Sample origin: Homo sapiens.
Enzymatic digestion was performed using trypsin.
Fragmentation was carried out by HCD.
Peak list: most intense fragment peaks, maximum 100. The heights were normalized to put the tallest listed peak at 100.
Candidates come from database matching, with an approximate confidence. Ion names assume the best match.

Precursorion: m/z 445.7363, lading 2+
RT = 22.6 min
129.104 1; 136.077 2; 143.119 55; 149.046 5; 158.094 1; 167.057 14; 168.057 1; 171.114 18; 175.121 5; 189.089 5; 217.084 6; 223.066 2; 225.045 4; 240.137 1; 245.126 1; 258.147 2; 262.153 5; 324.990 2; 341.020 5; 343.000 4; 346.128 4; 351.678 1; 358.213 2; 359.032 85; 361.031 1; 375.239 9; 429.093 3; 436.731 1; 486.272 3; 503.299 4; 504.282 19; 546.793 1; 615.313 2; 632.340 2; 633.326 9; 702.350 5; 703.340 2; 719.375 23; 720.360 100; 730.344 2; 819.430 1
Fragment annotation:
175.121 → y1
262.153 → y2
375.239 → y3
504.282 → y4
633.326 → y5
720.360 → y6
819.430 → y7
171.114 → b2
258.147 → b3
158.094 → y1-NH3
245.126 → y2-NH3
358.213 → y3-NH3
486.272 → y4-H2O
615.313 → y5-H2O
702.350 → y6-H2O
351.678 → y6-H2O(2+)
240.137 → b3-H2O
143.119 → a2
436.731 → parent-H2O(2+)
189.089 → internal-SE-CO
217.084 → internal-SE
346.128 → internal-SEQ[Deamidated]
Best match: AVSEQ[Deamidated]LSR [99%]
Monoisotopic mass: 889.4505 Da; Precursor mass error: +8.5 ppm; Species: Homo sapiens